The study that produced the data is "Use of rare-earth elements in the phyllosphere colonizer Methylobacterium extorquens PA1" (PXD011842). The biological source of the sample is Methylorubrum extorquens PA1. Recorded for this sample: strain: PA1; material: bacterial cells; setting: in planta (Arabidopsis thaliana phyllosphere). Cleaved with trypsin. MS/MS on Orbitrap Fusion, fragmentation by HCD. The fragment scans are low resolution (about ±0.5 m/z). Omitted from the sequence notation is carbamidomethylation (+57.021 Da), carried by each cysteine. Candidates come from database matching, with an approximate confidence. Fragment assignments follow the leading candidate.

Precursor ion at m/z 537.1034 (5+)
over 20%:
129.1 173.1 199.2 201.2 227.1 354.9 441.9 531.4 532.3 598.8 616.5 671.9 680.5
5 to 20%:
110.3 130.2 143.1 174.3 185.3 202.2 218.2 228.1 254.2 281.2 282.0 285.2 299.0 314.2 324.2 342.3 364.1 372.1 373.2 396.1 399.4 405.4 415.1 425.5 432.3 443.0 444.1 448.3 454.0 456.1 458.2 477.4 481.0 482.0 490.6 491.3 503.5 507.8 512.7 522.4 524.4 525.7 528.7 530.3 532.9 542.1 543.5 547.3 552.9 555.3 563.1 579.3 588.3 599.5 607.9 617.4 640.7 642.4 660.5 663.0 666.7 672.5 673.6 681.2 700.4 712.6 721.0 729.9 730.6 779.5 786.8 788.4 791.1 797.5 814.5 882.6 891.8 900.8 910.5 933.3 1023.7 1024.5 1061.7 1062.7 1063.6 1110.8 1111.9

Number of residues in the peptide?
25 amino acid residues.

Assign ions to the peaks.
y2 +AK = 218.2, y6 = 660.5, y7 +K = 788.4, y10 +TGD = 1061.7, y10^2 = 531.4, y12^2 +GI = 616.5, y13^2 +Q = 680.5, y14^2 +V = 729.9, y15^2 +L = 786.8, y17^2 +PI = 891.8, b2 +SI = 201.2, b3 +L = 314.2, b10 = 1110.8, y1-18 = 129.1, y6-18 = 642.4, b5-18 = 524.4, a2 = 173.1, y9^2 or y14-18^3 = 481.0, y10 iso1 = 1062.7, b10 iso1 = 1111.9

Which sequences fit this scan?
SILIDEKTPILVQGITGDKGTFHAK
Reliability: 0.99

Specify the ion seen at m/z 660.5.
It is y6 at m/z 660.5: the last 6 residues (GTFHAK), charge 1+.

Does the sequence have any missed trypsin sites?
Total missed: 2 (after K7 and K19).

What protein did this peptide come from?
Succinate--CoA ligase [ADP-forming] subunit alpha (mtkB, A0A1S1P988), residues 2 to 26.

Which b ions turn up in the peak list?
b2, b3 and b10.